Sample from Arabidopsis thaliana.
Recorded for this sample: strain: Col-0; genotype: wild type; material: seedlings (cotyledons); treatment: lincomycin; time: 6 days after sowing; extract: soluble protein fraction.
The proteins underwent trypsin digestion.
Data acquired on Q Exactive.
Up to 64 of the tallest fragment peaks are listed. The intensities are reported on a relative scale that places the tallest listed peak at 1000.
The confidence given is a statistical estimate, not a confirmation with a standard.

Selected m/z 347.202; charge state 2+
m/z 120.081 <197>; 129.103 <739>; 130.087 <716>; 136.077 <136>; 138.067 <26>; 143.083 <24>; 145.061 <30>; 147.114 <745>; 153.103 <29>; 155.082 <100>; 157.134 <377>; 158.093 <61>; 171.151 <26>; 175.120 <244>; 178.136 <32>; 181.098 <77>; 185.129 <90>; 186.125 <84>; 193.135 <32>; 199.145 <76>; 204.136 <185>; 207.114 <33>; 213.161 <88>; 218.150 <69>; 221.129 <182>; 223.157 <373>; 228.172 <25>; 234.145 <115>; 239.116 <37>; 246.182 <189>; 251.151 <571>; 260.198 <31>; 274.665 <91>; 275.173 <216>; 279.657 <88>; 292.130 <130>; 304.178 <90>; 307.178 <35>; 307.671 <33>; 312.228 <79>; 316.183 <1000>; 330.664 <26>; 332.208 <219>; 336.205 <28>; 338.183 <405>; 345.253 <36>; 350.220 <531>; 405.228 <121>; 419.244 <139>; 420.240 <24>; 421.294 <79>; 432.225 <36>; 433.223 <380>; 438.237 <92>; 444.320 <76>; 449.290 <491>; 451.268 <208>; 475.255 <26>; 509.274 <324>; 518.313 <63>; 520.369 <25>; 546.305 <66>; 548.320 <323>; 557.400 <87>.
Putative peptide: ALAYGAK
Confidence: high, 98%
PTMs: none
Chemical formula: C32H52N8O9
Theoretical neutral mass: 692.3857 Da
Peak annotations:
m/z 120.081 <197> <?>; 129.103 <739> <y1-H2O>; 130.087 <716> <y1-NH3>; 136.077 <136> <Imm-Y>; 138.067 <26> <?>; 143.083 <24> <?>; 145.061 <30> <?>; 147.114 <745> <y1>; 153.103 <29> <?>; 155.082 <100> <?>; 157.134 <377> <a2>; 158.093 <61> <?>; 171.151 <26> <?>; 175.120 <244> <?>; 178.136 <32> <?>; 181.098 <77> <?>; 185.129 <90> <b2>; 186.125 <84> <?>; 193.135 <32> <?>; 199.145 <76> <?>; 204.136 <185> <?>; 207.114 <33> <?>; 213.161 <88> <?>; 218.150 <69> <y2>; 221.129 <182> <?>; 223.157 <373> <?>; 228.172 <25> <a3>; 234.145 <115> <?>; 239.116 <37> <?>; 246.182 <189> <?>; 251.151 <571> <?>; 260.198 <31> <?>; 274.665 <91> <?>; 275.173 <216> <y3>; 279.657 <88> <?>; 292.130 <130> <internal AYG>; 304.178 <90> <?>; 307.178 <35> <?>; 307.671 <33> <?>; 312.228 <79> <?>; 316.183 <1000> <?>; 330.664 <26> <?>; 332.208 <219> <?>; 336.205 <28> <?>; 338.183 <405> <?>; 345.253 <36> <?>; 350.220 <531> <?>; 405.228 <121> <?>; 419.244 <139> <?>; 420.240 <24> <?>; 421.294 <79> <?>; 432.225 <36> <?>; 433.223 <380> <?>; 438.237 <92> <y4>; 444.320 <76> <?>; 449.290 <491> <?>; 451.268 <208> <?>; 475.255 <26> <?>; 509.274 <324> <y5>; 518.313 <63> <?>; 520.369 <25> <?>; 546.305 <66> <?>; 548.320 <323> <?>; 557.400 <87> <?>.